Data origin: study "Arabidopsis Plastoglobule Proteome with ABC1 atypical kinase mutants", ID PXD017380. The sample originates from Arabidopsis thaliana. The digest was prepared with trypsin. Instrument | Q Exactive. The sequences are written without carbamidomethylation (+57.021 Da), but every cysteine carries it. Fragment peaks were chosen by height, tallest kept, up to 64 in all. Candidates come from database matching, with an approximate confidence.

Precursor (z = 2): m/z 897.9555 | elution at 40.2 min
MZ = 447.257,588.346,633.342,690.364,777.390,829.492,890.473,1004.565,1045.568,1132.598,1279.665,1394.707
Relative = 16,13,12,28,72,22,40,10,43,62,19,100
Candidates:
#1 VMGLDFSSEQLAVAATR, fairly confident, 90%
Mods: none
Molecular formula: C77H127N21O26S
Calculated mass: 1793.8982 Da
Mass error: -1.0 ppm
Backbone bonds with an ion: 6 of 16
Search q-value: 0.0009
Protein: 2-phytyl-1,4-beta-naphthoquinone methyltransferase, chloroplastic (MENG, Q3ED65)
Protein's organism: Arabidopsis thaliana
Precursor neutral mass: 1793.896 Da
Ions assigned: 588.35 y6, 829.49 y8, 1045.57 y10, 1132.60 y11, 1279.67 y12, 1394.71 y13